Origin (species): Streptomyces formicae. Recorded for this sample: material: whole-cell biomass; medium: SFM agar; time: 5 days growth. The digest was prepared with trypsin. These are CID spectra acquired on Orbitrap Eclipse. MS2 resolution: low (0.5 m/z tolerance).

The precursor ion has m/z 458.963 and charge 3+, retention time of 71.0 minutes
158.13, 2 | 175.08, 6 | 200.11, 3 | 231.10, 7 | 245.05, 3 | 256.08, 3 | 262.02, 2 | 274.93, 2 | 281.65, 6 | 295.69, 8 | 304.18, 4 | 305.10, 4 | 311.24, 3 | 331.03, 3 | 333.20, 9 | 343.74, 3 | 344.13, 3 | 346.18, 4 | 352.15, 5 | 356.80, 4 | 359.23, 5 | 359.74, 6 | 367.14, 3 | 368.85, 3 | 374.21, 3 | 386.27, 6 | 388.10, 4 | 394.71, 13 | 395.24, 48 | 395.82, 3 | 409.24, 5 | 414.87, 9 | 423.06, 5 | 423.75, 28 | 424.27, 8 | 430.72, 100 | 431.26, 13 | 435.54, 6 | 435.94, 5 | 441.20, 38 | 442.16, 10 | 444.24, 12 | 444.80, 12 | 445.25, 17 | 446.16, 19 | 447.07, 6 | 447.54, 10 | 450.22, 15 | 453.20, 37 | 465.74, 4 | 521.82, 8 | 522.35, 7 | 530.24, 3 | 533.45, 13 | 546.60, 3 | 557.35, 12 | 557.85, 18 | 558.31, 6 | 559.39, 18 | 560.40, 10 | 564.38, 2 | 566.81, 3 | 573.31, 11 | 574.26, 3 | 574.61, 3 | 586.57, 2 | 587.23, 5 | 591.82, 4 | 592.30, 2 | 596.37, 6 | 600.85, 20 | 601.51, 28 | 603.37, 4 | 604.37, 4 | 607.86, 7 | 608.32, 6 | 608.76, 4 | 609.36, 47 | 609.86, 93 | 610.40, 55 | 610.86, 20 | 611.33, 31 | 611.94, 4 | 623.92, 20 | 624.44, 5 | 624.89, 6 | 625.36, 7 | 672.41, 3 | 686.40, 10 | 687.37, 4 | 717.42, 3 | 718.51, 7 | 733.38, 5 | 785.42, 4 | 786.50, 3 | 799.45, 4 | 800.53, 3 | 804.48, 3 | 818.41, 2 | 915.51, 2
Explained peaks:
p-18^3+	453.20
b8^2+	600.85
y4	446.16
b7^2+	557.85
y5	559.39
b2-17	573.31
b3-17	686.40
y3	333.20
b2^2+	295.69
y4 isotope	447.07
y1	175.08
b3-17 isotope	687.37
y6	672.41
b2-17 isotope	574.26
y2	262.02
Match: (+304.21)-RELLLLASR
Match probability: 90%
Monoisotopic mass: 1373.8679 Da | Explained intensity: 16% | From protein: Putative DNA-binding protein (KY5_1255, A0A291Q431) | Residues: 183-191 | Measured neutral mass: 1373.867 Da